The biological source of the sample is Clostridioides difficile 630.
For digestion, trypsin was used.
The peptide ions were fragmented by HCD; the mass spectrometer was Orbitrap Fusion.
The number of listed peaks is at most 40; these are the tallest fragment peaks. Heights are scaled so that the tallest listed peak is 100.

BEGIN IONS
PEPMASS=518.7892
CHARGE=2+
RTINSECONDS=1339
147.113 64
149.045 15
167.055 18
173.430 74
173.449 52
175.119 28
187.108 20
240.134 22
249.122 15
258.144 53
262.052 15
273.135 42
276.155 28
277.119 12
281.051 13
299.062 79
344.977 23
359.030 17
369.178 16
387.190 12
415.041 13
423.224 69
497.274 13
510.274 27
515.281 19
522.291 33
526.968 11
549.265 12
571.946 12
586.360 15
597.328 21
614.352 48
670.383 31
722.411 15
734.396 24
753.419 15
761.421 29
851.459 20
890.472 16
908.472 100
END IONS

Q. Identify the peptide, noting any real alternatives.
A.
1) KGESIVFEK: almost certain, 99%

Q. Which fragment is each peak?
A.
147.113: y1
249.122: int. FE-CO
258.144: b5++
276.155: y2
277.119: int. FE
387.190: int. GESI
423.224: y3
497.274: b5-H2O
510.274: precursor-NH3++
515.281: b5
522.291: y4
586.360: a6
597.328: b6-NH3
614.352: b6
722.411: y6
761.421: b7
851.459: y7
890.472: b8
908.472: y8

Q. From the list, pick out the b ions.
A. b5, b6, b7 and b8.

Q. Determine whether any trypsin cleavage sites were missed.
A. The sequence shows 1: after K1.

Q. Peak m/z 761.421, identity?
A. m/z 761.421 represents b7, namely the first 7 residues (KGESIVF), charge 1+.

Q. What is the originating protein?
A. ABC-type transport system, oligopeptide-family solute-binding protein (appA, Q183A6), residues 207 to 215.